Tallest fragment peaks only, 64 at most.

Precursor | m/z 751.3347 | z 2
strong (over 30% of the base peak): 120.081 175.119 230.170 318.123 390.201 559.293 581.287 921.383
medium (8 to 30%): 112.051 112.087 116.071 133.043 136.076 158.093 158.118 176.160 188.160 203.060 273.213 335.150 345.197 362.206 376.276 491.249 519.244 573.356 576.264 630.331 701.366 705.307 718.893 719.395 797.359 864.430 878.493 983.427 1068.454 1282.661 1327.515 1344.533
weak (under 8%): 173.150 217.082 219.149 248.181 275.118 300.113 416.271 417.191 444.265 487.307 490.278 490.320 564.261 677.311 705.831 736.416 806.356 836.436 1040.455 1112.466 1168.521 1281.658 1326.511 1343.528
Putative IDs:
1. (tmt)-C(cam)EGETDFVC(cam)R	99%
Modifications: a TMT 6/10/11-plex tag on the N-terminus, carbamidomethylation on C1 and carbamidomethylation on C9; Elemental formula: C58[13C]4H97N16[15N]O22S2; Bond coverage: 9 of 9; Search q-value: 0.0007; Source protein: Plasminogen (Plg, P20918); Protein positions: 53-62; Observed mass: 1500.655 Da
Explained peaks: 112.09 -> imm R-NH3; 120.08 -> imm F; 133.04 -> imm C(cam); 158.09 -> y1-NH3; 175.12 -> y1; 217.08 -> internal-TD; 230.17 -> tag ion; 318.12 -> y2-NH3; 335.15 -> y2; 362.21 -> a1; 390.20 -> b1; 417.19 -> y3-NH3; 491.25 -> a2; 519.24 -> b2; 564.26 -> y4-NH3; 576.26 -> b3; 581.29 -> y4; 677.31 -> a4; 705.31 -> b4; 797.36 -> y6; 806.36 -> b5; 921.38 -> b6; 983.43 -> y8; 1040.46 -> a7; 1068.45 -> b7; 1112.47 -> y9

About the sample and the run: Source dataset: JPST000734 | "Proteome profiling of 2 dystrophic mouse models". Species of origin: Mus musculus. Recorded for this sample: strain: C57BL/6 background; material: tibialis anterior muscle; health: mixed: healthy and Duchenne muscular dystrophy models; multiplexed genotypes: wild type, mdx, mdx52 (3 mice each); fraction: IEF fraction 21. Proteins were digested with trypsin. Fragmentation by HCD; spectra measured on Q Exactive.